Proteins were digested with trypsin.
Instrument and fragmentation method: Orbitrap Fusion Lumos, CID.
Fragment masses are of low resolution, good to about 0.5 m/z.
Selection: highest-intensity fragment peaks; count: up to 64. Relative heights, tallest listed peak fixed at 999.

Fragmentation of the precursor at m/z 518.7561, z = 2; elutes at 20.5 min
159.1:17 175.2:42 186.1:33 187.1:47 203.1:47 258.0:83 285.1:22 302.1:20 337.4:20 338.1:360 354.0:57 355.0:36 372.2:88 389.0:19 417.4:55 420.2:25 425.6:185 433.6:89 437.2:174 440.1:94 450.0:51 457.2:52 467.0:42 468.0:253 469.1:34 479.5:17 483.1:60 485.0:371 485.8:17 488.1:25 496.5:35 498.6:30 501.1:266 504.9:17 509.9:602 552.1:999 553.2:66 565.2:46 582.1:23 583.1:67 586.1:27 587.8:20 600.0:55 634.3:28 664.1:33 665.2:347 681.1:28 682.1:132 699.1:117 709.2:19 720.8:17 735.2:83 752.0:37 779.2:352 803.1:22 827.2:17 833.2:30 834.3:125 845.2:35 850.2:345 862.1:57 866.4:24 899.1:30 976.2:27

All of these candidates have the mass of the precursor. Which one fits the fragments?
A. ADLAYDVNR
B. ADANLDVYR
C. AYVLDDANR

B fits best.

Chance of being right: 99%
Assigned peaks: 552.1 y4, 509.9 precursor-H2O++, 485.0 b5, 338.1 y2, 779.2 y6, 665.2 y5, 850.2 y7, 468.0 b5-NH3, 425.6 y7++, 437.2 y3, 682.1 b7-NH3, 834.3 a8, 699.1 b7, 372.2 b4, 258.0 b3, 583.1 b6-NH3, 553.2 y4 13C, 483.1 y8++, 354.0 b4-H2O, 862.1 b8, 600.0 b6, 187.1 b2, 467.0 b5-H2O, 845.2 b8-NH3, 469.1 b5-NH3 13C, 833.2 y7-NH3, 681.1 b7-H2O, 582.1 b6-H2O, 485.8 b5 13C